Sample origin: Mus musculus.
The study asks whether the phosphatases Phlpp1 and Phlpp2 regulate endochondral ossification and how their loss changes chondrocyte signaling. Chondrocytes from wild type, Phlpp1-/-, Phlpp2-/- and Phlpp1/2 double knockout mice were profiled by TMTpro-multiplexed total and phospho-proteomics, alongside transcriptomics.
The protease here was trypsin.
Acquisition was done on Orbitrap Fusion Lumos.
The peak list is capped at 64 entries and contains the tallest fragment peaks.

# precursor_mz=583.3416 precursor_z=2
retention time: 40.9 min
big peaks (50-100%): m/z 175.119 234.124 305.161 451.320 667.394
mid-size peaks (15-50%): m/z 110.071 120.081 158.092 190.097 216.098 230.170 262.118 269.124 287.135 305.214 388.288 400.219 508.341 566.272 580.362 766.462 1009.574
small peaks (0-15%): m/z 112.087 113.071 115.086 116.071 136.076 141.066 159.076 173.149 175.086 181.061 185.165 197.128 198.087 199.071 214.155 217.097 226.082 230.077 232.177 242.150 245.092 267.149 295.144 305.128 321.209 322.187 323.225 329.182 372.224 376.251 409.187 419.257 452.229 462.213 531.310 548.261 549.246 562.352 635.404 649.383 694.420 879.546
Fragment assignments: b2-H2O 141.066, b2 159.076, b3-H2O 269.124, b3 287.135, intact tag 305.214, SQL internal 329.182, a4 372.224, b4 400.219, y1 451.320, y2-H2O 562.352, y2 580.362, y3-H2O 649.383, y3 667.394, y4 766.462, y5 879.546
Likeliest peptide: ASQLVSEK[TMTpro]
Reliability: high
PTMs: a TMTpro tag on K8
Formula: C44[13C]7H89N11[15N]2O17
Monoisotopic mass: 1164.6675 Da
Mass error: +1.0 ppm
Explained intensity: 36%
Cleavages seen: 6 of 7
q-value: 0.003
Protein: Endophilin-A2 (Sh3gl1, Q62419)
Residues: 13-20
Residues whose order the peaks leave open: A1-S2